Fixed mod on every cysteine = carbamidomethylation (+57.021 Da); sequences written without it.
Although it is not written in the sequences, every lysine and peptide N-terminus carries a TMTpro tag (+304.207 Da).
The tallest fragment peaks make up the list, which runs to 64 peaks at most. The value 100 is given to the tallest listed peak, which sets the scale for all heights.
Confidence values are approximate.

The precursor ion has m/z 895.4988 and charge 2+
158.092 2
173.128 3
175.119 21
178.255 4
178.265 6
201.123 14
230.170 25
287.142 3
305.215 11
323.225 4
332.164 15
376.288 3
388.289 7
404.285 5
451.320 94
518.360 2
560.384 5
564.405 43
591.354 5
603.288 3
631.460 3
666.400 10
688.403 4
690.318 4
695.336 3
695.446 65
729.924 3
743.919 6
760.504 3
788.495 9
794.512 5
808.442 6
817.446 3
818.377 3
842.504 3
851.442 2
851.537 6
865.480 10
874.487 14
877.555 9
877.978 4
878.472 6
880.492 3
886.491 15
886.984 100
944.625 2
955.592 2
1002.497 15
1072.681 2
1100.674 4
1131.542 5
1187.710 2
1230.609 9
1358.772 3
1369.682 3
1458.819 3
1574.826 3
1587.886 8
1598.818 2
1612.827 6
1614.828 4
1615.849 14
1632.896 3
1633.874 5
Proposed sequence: VRVEALQSGGGQER
Posterior probability: 0.99
Modifications: only the fixed ones
Chemical formula: C68[13C]7H129N23[15N]2O25
Error: +3.5 ppm
Bond coverage: 10 of 13
Precursor neutral mass: 1788.983 Da
Order not shown by the fragments: A5-L6
Fragment matches:
- y1-NH3, 158.092
- y1, 175.119
- whole tag, 305.215
- a1, 376.288
- b1, 404.285
- b2, 560.384
- y6, 603.288
- a3, 631.460
- y7, 690.318
- b12++, 743.919
- a4, 760.504
- b4, 788.495
- b13++, 808.442
- y8, 818.377
- b5-NH3, 842.504
- precursor-H2O++, 886.491
- precursor-NH3++, 886.984
- b6-NH3, 955.592
- y10, 1002.497
- a7, 1072.681
- b7, 1100.674
- y11, 1131.542
- b8, 1187.710
- y12, 1230.609
- b11, 1358.772
- y13-NH3, 1369.682

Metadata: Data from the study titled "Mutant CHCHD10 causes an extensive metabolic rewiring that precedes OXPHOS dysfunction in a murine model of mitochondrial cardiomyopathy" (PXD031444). Material from Mus musculus was analysed. Recorded for this sample: material: heart. Digestion was done with trypsin. Acquired on Orbitrap Fusion Lumos with HCD.